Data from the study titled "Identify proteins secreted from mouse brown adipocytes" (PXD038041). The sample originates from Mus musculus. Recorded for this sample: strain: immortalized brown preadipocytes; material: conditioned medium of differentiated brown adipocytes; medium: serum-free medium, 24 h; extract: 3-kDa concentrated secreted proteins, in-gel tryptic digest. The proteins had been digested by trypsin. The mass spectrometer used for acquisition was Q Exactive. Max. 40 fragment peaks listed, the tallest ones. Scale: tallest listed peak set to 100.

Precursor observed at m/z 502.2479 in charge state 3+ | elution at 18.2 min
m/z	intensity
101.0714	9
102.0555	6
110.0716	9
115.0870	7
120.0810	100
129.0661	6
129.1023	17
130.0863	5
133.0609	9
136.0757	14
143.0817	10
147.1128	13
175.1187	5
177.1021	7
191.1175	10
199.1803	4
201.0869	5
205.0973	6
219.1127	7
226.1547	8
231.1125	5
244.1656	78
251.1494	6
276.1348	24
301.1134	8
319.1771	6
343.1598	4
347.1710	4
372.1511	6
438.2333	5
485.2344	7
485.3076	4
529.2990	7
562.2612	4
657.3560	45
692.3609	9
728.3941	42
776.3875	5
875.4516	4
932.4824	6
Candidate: AAAEVNQEYGLDPK
Confidence: 90%
Mods: none
Theoretical neutral mass: 1503.7205 Da
Precursor error: +0.9 ppm
Matched intensity: 36%
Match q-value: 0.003
Organism: Mus musculus
Marked peaks: [(101.0714, "immonium Q"), (102.0555, "immonium E"), (115.0870, "a2"), (129.1023, "y1-H2O"), (130.0863, "y1-NH3"), (136.0757, "immonium Y"), (143.0817, "b2"), (147.1128, "y1"), (226.1547, "y2-H2O"), (244.1656, "y2"), (343.1598, "b4"), (372.1511, "int NQE"), (529.2990, "y5"), (692.3609, "y6")]
Another precursor seems to contribute: AGFAGDQIPK, charge 2, m/z 502.27; its peaks: b2 129.0661, b3 276.1348, b4 347.1710, y4 485.3076, y6 657.3560, y7 728.3941, y9 932.4824